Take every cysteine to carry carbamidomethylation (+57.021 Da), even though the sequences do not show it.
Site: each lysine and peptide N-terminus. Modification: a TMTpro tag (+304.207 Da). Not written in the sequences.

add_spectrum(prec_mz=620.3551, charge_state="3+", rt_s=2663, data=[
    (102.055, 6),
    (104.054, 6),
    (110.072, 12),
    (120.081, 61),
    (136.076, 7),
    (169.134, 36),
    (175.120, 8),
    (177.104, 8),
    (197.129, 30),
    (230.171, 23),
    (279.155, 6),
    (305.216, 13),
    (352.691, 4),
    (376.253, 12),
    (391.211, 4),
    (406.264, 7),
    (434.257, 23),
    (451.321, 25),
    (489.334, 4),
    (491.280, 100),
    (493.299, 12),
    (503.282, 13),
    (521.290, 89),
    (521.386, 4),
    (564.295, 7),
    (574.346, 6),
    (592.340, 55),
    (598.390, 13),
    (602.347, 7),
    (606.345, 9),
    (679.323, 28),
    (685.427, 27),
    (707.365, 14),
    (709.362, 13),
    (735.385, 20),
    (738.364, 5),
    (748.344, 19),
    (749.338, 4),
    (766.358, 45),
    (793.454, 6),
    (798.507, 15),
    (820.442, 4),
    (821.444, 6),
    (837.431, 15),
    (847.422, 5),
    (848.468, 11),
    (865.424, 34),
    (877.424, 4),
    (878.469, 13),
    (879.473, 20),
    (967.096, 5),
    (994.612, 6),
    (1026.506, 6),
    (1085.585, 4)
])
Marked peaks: 451.32 [y1]; 598.39 [y2]; 685.43 [y3]; 798.51 [y4]; 564.30 [b3]; 679.32 [b4]; 766.36 [b5]; 865.42 [b6]; 748.34 [b5-H2O]; 847.42 [b6-H2O]; 738.36 [a5]; 837.43 [a6]; 120.08 [immonium F]; 305.22 [intact tag]
Plausible peptides:
1. GSDDSVPVISFK, probability 0.99
Formula: C71[13C]14H137N15[15N]4O26; Theoretical neutral mass: 1858.0333 Da; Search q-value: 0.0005; Source protein: Ribosomal protein S6 kinase delta-1 (Rps6kc1, Q8BLK9); Location: 657-668

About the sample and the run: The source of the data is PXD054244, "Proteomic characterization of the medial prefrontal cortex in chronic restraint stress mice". Sample from Mus musculus. Conditions of this sample: material: medial prefrontal cortex. Peptides were generated by digestion with trypsin. Spectra from Orbitrap Fusion Lumos.